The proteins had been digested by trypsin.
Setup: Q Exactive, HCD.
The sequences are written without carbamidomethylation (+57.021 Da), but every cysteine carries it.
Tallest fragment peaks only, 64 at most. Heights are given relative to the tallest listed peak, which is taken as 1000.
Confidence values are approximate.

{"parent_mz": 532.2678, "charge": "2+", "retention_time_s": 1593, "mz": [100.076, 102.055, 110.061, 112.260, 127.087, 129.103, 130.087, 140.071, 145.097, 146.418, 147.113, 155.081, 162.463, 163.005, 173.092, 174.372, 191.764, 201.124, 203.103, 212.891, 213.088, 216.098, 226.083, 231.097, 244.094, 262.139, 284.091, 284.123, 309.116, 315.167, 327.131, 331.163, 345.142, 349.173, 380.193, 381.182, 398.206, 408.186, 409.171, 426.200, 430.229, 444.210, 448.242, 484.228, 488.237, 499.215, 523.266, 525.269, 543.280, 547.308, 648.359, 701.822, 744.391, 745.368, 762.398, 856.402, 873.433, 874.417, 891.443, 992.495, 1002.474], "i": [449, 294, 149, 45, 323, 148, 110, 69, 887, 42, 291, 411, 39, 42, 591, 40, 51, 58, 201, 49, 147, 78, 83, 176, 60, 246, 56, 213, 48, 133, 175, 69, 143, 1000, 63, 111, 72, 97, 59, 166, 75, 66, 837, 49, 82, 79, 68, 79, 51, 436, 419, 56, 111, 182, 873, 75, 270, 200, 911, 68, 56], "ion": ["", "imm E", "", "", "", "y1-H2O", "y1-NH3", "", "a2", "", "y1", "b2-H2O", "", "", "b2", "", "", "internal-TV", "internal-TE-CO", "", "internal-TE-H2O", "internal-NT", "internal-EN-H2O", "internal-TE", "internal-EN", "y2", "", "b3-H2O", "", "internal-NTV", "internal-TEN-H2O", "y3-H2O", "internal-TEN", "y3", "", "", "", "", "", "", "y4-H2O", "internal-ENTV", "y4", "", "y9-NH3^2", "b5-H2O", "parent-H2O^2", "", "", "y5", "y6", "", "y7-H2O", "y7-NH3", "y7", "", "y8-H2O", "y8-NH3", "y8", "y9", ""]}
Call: ATENTVVSDK
Match confidence: 99%
Modified residues: none | Formula: C43H74N12O19 | Calculated monoisotopic mass: 1062.5193 Da | Matched intensity: 81% | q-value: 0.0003 | Precursor neutral mass: 1062.521 Da